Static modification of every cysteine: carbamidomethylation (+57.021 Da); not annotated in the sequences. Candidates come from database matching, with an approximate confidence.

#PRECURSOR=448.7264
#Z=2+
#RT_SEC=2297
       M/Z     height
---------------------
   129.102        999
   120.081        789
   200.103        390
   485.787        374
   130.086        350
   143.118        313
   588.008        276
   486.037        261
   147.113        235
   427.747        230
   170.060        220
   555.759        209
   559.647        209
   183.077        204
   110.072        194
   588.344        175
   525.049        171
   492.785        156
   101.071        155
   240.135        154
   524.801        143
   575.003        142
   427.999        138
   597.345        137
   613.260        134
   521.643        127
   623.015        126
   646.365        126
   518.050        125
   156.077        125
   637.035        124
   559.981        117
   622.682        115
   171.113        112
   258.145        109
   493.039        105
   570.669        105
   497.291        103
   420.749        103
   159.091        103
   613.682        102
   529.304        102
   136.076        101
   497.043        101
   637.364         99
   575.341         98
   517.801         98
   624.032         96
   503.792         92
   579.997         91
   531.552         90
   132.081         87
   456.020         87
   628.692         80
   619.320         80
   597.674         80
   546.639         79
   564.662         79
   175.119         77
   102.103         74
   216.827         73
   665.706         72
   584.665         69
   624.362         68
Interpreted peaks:
y1 +H: 156.077
b2 +AV: 171.113
a2: 143.118
immonium H: 110.072
Likeliest peptide: AVEDAALAH 85%
Modifications: none; Elemental formula: C38H61N11O14; Share of listed intensity explained: 7%; Backbone bonds with an ion: 2 of 8; Organism: Mus musculus

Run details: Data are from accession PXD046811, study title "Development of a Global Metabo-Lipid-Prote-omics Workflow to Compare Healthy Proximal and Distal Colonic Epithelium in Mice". Material from Mus musculus was analysed. The sample: genotype: wild type; health: healthy. Cleaved with trypsin. MS/MS on Q Exactive HF-X, fragmentation by HCD.